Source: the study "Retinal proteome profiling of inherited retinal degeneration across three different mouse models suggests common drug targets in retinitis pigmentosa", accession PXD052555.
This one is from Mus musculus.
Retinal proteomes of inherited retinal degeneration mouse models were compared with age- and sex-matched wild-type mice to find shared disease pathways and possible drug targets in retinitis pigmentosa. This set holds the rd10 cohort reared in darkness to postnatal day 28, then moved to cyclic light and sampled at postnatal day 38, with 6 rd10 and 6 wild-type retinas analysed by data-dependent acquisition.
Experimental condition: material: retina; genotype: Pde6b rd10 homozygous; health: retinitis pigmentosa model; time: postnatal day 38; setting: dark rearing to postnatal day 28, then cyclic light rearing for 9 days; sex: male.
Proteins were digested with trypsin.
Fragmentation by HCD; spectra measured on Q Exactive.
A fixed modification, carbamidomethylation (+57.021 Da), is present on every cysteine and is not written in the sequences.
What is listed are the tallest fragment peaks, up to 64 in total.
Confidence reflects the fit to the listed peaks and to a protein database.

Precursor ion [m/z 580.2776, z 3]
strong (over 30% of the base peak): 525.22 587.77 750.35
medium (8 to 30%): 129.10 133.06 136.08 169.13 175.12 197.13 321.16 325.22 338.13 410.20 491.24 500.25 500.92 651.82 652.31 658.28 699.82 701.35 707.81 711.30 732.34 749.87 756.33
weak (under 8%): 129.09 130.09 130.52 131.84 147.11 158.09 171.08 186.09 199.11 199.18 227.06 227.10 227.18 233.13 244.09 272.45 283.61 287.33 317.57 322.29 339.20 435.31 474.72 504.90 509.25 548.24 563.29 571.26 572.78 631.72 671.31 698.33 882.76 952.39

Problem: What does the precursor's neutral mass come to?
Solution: M = (m/z − 1.00728) × 3 = 1737.811 Da.

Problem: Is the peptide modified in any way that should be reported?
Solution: Yes, the peptide bears cyclisation to pyroglutamate on the N-terminus.

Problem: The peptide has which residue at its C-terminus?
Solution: The residue is arginine (R).

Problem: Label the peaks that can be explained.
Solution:
175.12	y1
491.24	y4
410.20	y7++
474.72	y8++
587.77	y10++
651.82	y11++
701.35	y12++
749.87	y13++
500.25	y13+++
338.13	b3
158.09	y1-NH3
325.22	internal-PVK

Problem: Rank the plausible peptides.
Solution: [Gln->pyro-Glu]-QEPVKPEEGRDMANR 0.99